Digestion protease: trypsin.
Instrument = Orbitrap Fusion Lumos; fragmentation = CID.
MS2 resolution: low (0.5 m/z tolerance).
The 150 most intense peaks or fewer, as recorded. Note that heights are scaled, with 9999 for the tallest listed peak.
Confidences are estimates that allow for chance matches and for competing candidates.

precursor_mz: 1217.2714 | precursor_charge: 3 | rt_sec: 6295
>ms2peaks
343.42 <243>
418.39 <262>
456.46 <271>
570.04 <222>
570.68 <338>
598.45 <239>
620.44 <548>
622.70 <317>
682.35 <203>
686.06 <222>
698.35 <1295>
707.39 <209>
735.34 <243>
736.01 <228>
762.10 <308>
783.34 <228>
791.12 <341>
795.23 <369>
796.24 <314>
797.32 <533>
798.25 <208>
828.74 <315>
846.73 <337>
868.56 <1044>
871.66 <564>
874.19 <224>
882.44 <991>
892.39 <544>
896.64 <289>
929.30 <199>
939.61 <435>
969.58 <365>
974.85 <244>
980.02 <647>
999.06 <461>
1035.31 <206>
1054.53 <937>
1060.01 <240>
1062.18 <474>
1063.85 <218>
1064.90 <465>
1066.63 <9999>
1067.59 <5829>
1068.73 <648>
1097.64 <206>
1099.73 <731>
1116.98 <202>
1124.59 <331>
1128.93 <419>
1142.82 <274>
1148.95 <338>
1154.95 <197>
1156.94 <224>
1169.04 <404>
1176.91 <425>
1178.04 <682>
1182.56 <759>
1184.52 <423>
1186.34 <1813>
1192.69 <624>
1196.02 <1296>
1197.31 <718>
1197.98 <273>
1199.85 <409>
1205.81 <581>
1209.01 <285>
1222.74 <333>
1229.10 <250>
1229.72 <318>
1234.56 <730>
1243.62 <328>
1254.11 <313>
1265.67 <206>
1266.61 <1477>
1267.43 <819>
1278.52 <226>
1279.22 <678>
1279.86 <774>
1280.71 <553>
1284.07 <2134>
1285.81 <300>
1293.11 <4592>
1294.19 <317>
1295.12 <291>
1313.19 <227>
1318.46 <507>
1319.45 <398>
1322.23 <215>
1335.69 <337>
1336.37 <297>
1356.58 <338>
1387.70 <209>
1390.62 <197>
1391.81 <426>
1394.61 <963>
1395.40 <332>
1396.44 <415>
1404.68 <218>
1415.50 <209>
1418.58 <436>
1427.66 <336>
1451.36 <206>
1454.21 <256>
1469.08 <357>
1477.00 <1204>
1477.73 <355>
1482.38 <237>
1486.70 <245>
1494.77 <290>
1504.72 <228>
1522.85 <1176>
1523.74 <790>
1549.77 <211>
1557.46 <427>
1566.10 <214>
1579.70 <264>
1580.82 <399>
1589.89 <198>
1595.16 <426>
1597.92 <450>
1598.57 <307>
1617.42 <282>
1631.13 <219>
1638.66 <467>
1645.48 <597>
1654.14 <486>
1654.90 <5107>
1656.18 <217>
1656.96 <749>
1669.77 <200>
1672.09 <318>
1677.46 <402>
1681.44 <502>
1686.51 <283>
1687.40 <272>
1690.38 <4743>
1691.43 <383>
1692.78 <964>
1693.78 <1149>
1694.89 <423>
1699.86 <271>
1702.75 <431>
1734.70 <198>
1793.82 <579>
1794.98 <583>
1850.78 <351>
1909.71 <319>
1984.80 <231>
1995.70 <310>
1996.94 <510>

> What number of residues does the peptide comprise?
It contains 34 residues.

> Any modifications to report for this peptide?
Yes, the peptide carries a TMTpro tag on the N-terminus and carbamidomethylation on C19.

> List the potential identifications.
[TMTpro]-LAMDFGGAGAAQQGLTDSC[Carbamidomethyl]QSGGVPTAVQNLAPR
P(correct): 99%
Other possibilities: nothing close

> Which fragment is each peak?
456.46 -> y4, 698.35 -> y6, 868.56 -> y8, 969.58 -> y9, 1066.63 -> y10, 1222.74 -> y12, 1279.86 -> y13, 1654.90 -> y16, 418.39 -> b1, 620.44 -> b3, 735.34 -> b4, 882.44 -> b5, 939.61 -> b6, 1124.59 -> b9, 1266.61 -> b11, 1394.61 -> b12, 1522.85 -> b13, 1579.70 -> b14, 1692.78 -> b15, 1793.82 -> b16, 1186.34 -> b21(2+), 1477.00 -> b28(2+), 1267.43 -> b11 M+1, 1280.71 -> y13 M+1, 1523.74 -> b13 M+1, 1693.78 -> b15 M+1, 1794.98 -> b16 M+1

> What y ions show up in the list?
y4, y6, y8, y9, y10, y12, y13 and y16.